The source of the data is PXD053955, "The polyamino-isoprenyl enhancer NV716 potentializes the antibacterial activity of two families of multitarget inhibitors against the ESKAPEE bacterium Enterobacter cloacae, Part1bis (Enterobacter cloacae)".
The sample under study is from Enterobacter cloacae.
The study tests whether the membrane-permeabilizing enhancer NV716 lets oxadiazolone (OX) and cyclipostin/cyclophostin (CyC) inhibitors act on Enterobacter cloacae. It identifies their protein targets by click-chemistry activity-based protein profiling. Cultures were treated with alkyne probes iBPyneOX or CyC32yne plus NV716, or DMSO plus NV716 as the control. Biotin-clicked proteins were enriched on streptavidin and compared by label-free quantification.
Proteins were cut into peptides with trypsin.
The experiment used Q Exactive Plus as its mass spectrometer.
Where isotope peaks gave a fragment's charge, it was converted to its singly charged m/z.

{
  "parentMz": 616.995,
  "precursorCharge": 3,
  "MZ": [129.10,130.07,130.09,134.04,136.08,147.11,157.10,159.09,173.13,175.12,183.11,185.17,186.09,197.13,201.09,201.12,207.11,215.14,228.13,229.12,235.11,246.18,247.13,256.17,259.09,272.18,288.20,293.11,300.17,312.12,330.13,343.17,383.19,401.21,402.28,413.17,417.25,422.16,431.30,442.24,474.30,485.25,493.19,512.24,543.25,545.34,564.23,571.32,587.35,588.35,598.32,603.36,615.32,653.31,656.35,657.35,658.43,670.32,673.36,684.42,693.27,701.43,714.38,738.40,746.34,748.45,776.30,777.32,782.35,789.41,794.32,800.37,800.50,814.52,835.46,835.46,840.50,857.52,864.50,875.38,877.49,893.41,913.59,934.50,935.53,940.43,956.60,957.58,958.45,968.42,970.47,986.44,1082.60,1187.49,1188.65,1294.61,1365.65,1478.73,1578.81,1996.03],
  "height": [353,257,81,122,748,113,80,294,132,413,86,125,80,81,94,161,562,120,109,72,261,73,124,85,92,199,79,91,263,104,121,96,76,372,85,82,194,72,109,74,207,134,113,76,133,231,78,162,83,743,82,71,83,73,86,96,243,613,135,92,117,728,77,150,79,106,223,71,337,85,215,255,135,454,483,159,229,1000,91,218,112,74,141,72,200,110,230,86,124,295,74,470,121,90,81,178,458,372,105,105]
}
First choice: AYEEAETVVGVINGK[Carbamyl]VK - very likely, 90%
Mods: carbamylation on K15
Elemental formula: C81H133N21O28
Calculated mass: 1847.9629 Da
Matched intensity: 39%
Cleavages seen: 13 of 16
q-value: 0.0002
Species: Enterobacter cloacae
Observed mass: 1847.963 Da
Matched peaks: 857.52 (y8) | 136.08 (immonium Y) | 588.35 (y5) | 701.43 (y6) | 207.11 (a2) | 129.10 (y1-H2O) | 235.11 (b2) | 956.60 (y9) | 840.50 (y8-NH3) | 776.30 (b7-H2O) | 875.38 (b8-H2O) | 794.32 (b7) | 474.30 (y4) | 571.32 (y5-NH3) | 800.50 (y7) | 330.13 (int EEA) | 693.27 (b6) | 493.19 (b4) | 147.11 (y1) | 312.12 (int EEA-H2O) | 343.17 (int NGK[Carbamyl]) | 684.42 (y6-NH3) | 256.17 (int VVG) | 130.09 (y1-NH3) | 564.23 (b5) | 893.41 (b8) | 442.24 (int NGK[Carbamyl]V) | 246.18 (y2) | 422.16 (int YEE) | 777.32 (b7-H2O+i)